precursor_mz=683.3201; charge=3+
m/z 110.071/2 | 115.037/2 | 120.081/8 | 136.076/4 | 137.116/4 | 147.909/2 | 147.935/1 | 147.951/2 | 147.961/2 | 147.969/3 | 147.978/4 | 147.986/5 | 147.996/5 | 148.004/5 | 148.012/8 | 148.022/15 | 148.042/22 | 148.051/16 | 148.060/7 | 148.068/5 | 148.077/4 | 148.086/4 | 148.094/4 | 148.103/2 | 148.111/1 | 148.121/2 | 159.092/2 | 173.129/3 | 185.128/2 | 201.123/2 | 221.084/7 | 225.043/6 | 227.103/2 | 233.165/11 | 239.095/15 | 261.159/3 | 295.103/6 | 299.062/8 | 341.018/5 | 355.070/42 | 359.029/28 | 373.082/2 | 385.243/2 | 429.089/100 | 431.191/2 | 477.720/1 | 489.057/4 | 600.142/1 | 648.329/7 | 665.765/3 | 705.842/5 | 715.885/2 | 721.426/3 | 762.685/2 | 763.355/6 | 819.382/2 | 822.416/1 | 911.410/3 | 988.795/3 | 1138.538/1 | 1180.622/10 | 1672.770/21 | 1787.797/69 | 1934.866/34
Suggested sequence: IFDFDDDGTLNR(+10)EDLSR(+10)
Confidence: almost certain
Could also be: n/a
Modifications: a heavy SILAC label on R12 and a heavy SILAC label on R17
Elemental formula: C74[13C]12H130N16[15N]8O33
Calculated monoisotopic mass: 2046.9398 Da
Mass error: -0.6 ppm
Share of listed intensity explained: 31%
Bond coverage: 9 of 16
Source protein: Calcium and integrin-binding protein 1 (CIB1, Q99828)
Location: 114-130
Taxon: Homo sapiens
Precursor neutral mass: 2046.938 Da
Stretches of unproven order: G8-D14, L15-S16
Annotated peaks:
mz,ion
1787.80,y15
1934.87,y16
1672.77,y14
233.17,a2
1180.62,y10
120.08,F immonium
648.33,y11^2+
763.36,y13^2+
705.84,y12^2+
261.16,b2
185.13,y1
385.24,y3

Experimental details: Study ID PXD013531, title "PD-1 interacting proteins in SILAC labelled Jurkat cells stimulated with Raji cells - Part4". The sample under study is from Homo sapiens. Jurkat-PD-1-OST cells mixed with SILAC heavy (Lys8/Arg10) Raji cells plus SEE, lysed in n-dodecyl-β-maltoside, Strep-Tactin affinity purification, trypsin digestion; Orbitrap Fusion Lumos HCD data-dependent acquisition. The sample: strain: Jurkat T cells with heavy-labelled Raji B cells; material: PD-1-OST affinity-purified complexes from cell lysate; extract: Strep-Tactin affinity purification. The proteins underwent trypsin digestion. Instrument: Orbitrap Fusion Lumos. Processing: isotope clusters collapsed and converted to charge 1; other peaks left as measured.